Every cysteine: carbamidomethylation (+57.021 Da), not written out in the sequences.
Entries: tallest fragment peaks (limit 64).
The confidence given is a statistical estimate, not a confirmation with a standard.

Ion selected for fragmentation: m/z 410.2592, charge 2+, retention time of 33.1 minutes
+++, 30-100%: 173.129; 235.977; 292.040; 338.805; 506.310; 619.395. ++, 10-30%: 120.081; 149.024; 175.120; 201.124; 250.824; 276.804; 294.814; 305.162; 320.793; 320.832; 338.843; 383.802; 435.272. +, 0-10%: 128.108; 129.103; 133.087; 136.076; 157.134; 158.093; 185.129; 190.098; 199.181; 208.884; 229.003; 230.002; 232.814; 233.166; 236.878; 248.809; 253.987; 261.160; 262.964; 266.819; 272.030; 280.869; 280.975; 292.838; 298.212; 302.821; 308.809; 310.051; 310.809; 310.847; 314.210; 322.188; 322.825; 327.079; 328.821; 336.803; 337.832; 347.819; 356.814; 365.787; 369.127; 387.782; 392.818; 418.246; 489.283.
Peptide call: SLIALFR
Estimated confidence: about even
Runners-up: SIIALFR [about even]
Precursor neutral mass: 818.504 Da
Peak annotations for the first candidate: y1 +R = 175.120, y2 +F = 322.188, y3 +L = 435.272, y4 +A = 506.310, y5 +I = 619.395, b2 +SL = 201.124, b3 +I = 314.210, y1-NH3 = 158.093, y2-NH3 = 305.162, y3-NH3 = 418.246, y4-NH3 = 489.283, a2 = 173.129, int. IA-CO = 157.134, int. IA = 185.129, int. LF-CO = 233.166, int. LF = 261.160, int. LIA = 298.212, immonium F = 120.081

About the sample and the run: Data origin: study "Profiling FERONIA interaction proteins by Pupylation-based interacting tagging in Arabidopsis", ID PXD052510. Source organism: Arabidopsis thaliana. Conditions of this sample: strain: Col-0; extract: anti-FLAG immunoprecipitation of pupylated proteins. Digestion protease: trypsin. Acquisition details: instrument Orbitrap Fusion Lumos, fragmentation HCD.